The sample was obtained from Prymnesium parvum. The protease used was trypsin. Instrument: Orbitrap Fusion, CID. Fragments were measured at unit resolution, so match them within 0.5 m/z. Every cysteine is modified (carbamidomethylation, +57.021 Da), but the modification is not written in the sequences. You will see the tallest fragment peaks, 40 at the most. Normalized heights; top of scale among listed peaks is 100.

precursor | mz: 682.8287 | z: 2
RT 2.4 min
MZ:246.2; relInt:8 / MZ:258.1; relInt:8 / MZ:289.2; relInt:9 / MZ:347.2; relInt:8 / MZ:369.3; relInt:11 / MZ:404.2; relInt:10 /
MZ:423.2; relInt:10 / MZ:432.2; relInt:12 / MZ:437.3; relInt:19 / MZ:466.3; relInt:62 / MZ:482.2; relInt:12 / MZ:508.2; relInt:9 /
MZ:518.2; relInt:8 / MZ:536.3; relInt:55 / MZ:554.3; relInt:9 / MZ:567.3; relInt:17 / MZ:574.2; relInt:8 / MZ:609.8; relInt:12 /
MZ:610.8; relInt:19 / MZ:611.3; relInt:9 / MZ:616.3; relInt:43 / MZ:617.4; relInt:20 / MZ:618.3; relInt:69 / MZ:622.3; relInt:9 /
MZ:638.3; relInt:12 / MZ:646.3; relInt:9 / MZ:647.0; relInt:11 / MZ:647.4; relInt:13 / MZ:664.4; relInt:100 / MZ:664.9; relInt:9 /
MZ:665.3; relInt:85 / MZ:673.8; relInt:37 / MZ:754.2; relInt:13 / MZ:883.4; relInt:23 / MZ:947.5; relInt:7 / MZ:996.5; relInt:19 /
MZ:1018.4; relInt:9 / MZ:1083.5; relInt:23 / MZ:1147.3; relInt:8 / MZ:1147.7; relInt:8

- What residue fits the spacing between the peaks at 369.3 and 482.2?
  It works out to 112.9, which fits leucine or isoleucine (L/I) (residue mass 113.1).

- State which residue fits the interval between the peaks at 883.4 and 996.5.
  Peak-to-peak difference 113.1; matches leucine or isoleucine (L/I), residue mass 113.1.

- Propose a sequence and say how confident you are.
  SGHSIEHAQAEAK (confidence 99%)

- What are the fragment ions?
  347.2 (y3); 369.3 (b4); 482.2 (b5); 609.8 (b12(2+)); 610.8 (y11(2+)); 611.3 (b6); 617.4 (y6); 673.8 (p-18(2+)); 754.2 (y7); 883.4 (y8); 947.5 (b9); 996.5 (y9); 1018.4 (b10); 1083.5 (y10); 1147.7 (b11)